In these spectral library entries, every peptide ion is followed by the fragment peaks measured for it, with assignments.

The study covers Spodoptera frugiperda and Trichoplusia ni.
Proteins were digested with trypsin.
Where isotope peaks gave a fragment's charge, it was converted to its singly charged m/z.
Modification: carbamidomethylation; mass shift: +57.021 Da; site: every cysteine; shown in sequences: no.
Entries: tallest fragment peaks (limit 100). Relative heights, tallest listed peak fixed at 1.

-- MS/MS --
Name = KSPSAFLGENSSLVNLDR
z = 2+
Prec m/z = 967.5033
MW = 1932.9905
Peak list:
1719.905 [0.078]
1718.868 [0.076] "y16"
1623.779 [0.049]
1621.817 [0.068] "y15"
1534.784 [0.146] "y14"
1463.750 [0.485] "y13"
1316.684 [0.640] "y12"
1203.597 [1.000] "y11"
1146.577 [0.057] "y10"
1068.491 [0.048]
1059.529 [0.133]
1017.539 [0.214] "y9"
903.476 [0.065]
874.453 [0.049]
859.946 [0.152] "y16++"
816.460 [0.039] "y7"
787.415 [0.137]
616.348 [0.066] "y5"
517.269 [0.046] "y4"
488.293 [0.045]
462.248 [0.047]
403.200 [0.056] "internal-PSAF"
282.002 [0.039]
256.130 [0.046] "internal-PSA"
246.183 [0.042]
213.088 [0.054]
185.092 [0.071] "internal-SP"
175.119 [0.175] "y1"
169.134 [0.031]
129.102 [0.052]
Reliability: 0.99